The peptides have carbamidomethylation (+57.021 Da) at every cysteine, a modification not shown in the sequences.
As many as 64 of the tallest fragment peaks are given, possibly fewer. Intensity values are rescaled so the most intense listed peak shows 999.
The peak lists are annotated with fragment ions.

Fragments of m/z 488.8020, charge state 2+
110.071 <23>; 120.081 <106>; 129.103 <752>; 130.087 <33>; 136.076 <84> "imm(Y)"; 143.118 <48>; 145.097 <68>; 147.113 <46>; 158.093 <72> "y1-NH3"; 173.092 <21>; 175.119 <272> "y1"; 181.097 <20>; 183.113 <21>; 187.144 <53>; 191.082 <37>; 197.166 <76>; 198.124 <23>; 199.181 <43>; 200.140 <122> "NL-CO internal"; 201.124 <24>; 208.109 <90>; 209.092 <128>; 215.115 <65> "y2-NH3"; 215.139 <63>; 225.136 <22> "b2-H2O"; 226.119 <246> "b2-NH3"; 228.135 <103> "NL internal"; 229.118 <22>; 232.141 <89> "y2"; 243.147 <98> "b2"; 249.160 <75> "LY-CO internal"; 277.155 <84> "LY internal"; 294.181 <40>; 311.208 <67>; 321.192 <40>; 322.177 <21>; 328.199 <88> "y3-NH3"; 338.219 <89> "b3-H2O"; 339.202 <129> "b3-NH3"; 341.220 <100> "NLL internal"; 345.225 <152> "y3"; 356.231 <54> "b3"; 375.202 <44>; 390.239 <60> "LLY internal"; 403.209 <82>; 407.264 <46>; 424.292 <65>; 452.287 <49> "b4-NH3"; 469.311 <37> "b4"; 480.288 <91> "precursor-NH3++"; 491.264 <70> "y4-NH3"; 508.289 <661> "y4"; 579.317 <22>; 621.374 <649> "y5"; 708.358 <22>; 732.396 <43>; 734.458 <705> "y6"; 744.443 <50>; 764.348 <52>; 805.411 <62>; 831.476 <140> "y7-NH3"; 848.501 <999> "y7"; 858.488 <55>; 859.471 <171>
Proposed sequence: KNLLYLGR
Reliability: firm
Competing matches: none
Theoretical neutral mass: 975.5866 Da
Matched intensity: 68%
Bonds covered: 7 of 7
From protein: Electron transfer flavoprotein regulatory factor 1 (ETFRF1, Q6IPR1)
Species: Homo sapiens
Order not fixed by the main ion series: none

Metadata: Sampled organism(s): Homo sapiens. Method used for fragmentation: HCD.